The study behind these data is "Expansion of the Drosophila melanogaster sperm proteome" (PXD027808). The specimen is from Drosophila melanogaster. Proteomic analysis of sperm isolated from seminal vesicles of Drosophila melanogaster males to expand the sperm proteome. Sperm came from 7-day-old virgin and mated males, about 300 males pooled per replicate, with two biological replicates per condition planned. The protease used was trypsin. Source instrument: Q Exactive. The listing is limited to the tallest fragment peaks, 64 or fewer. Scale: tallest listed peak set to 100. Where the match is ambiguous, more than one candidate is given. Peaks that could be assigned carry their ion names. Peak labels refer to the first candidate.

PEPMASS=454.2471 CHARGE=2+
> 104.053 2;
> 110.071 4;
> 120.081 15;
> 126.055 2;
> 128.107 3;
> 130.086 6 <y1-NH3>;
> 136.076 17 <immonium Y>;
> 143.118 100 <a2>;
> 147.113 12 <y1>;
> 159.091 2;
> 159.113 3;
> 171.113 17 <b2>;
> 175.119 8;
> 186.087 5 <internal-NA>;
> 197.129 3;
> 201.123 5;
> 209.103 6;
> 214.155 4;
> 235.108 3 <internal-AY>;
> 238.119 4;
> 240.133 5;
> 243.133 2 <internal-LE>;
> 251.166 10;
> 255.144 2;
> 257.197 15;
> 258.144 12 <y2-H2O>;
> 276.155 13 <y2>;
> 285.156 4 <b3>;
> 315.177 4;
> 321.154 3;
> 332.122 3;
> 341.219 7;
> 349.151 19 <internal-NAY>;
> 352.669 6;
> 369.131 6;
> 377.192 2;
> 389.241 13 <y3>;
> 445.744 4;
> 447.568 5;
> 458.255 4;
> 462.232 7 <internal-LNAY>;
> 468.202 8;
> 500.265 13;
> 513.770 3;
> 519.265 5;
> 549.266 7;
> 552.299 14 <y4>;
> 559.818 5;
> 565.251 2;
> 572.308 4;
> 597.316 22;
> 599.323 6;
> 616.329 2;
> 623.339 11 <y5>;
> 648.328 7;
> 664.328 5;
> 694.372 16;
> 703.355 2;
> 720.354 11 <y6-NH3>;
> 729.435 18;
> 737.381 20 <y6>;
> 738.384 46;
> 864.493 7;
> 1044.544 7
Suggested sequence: GLNAYLEK
Estimated confidence: 0.99
Also possible: none found
Modified residues: none
Formula: C41H66N10O13
Calculated monoisotopic mass: 906.4811 Da
Mass error: -1.6 ppm
Intensity explained: 47%
Bond coverage: 6 of 7
Species: Drosophila melanogaster
Stretches of unproven order: G1-L2